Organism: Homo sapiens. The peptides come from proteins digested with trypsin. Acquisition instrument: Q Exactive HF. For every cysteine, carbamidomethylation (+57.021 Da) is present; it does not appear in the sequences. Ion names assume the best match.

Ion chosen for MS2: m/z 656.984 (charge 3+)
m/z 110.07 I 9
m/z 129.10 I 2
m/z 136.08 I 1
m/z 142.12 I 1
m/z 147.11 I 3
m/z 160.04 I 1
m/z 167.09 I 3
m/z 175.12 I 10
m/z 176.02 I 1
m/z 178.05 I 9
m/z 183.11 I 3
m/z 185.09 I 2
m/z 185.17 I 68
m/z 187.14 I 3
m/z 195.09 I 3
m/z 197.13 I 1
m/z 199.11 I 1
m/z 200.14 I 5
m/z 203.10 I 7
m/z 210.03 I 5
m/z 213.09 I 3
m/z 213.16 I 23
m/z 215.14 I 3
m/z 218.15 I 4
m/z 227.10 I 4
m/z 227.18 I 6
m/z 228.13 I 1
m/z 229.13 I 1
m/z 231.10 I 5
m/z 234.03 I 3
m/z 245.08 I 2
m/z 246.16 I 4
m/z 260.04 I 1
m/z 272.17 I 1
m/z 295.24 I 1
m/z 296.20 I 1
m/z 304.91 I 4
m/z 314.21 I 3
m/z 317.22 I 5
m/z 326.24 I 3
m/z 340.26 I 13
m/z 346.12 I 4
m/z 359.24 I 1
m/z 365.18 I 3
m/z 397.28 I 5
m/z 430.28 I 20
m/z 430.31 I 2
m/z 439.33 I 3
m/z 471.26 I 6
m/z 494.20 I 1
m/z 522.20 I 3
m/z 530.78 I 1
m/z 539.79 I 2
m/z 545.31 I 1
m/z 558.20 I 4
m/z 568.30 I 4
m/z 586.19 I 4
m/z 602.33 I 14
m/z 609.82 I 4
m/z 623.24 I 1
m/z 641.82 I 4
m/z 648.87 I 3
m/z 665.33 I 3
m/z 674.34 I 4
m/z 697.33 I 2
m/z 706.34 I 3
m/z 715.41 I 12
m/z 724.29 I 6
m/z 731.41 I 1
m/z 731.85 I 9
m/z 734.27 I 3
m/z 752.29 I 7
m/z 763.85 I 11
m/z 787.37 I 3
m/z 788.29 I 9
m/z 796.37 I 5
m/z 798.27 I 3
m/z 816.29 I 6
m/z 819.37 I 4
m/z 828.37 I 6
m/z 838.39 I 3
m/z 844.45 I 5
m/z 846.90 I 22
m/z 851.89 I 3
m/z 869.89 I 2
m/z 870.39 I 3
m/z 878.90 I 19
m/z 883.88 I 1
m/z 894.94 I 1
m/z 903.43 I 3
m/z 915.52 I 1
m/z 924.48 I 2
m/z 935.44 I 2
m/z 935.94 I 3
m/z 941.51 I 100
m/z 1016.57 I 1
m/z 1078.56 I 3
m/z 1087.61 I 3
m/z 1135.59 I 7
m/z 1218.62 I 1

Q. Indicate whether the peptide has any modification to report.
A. Yes. Present: oxidation on M7.

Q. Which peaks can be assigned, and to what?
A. {"175.12": "y1 +R", "246.16": "y2 +A", "359.24": "y3 +I", "430.28": "y4 +A", "545.31": "y5 +D", "602.33": "y6 +G", "715.41": "y7 +I", "844.45": "y8 +E", "941.51": "y9 +P", "471.26": "y9++", "1078.56": "y10 +H", "539.79": "y10++", "1135.59": "y11 +G", "568.30": "y11++", "641.82": "y12++ +M[Oxidation]", "706.34": "y13++ +E", "763.85": "y14++ +D", "828.37": "y15++ +E", "878.90": "y16++ +T", "935.44": "y17++ +L", "213.16": "b2 +VL", "314.21": "b3 +T", "229.13": "y2-NH3", "924.48": "y9-NH3", "530.78": "y10-H2O++", "609.82": "y12-CH4SO++", "674.34": "y13-CH4SO++", "697.33": "y13-H2O++", "731.85": "y14-CH4SO++", "796.37": "y15-CH4SO++", "819.37": "y15-H2O++", "846.90": "y16-CH4SO++", "869.89": "y16-H2O++", "870.39": "y16-NH3++", "903.43": "y17-CH4SO++", "296.20": "b3-H2O", "185.17": "a2", "167.09": "GH-CO internal", "187.14": "LT-CO internal", "195.09": "GH internal", "197.13": "LT-H2O internal", "199.11": "PE-CO internal", "203.10": "TE-CO internal", "213.09": "TE-H2O internal", "215.14": "LT internal", "227.10": "PE internal", "231.10": "TE internal", "245.08": "ED internal", "346.12": "TED internal", "110.07": "Imm-H", "935.94": "y17++ 13C"}

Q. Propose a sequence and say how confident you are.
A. VLTEDEM[Oxidation]GHPEIGDAIAR
ID confidence: 0.99
Apparently also in the isolation window: QVATALQNLQTK, 2+, precursor 657.88. Ions: y1 147.11, b2 228.13, y6 731.41, y8 915.52, y9 1016.57, y10 1087.61